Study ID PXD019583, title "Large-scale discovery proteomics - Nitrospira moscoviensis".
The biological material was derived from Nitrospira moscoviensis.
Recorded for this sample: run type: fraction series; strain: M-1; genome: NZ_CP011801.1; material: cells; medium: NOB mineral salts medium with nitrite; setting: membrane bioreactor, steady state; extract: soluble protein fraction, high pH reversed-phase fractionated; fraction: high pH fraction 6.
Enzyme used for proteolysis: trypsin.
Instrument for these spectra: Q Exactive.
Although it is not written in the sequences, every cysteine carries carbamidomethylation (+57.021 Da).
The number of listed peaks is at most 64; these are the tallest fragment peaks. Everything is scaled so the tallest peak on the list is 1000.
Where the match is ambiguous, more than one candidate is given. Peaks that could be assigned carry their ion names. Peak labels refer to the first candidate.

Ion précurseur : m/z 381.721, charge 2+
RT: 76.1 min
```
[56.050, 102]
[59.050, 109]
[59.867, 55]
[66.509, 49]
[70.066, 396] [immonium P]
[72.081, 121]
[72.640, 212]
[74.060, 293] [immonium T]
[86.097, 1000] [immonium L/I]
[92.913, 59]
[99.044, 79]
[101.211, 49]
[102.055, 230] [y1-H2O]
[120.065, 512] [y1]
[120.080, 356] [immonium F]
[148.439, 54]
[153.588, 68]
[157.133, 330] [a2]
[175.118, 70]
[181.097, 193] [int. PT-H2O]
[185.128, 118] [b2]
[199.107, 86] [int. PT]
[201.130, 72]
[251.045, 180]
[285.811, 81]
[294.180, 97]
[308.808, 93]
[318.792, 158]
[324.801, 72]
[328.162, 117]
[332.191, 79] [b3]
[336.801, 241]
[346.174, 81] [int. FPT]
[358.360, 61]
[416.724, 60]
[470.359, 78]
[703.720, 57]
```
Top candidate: ALFPTLT (likely)
Observed mass: 761.427 Da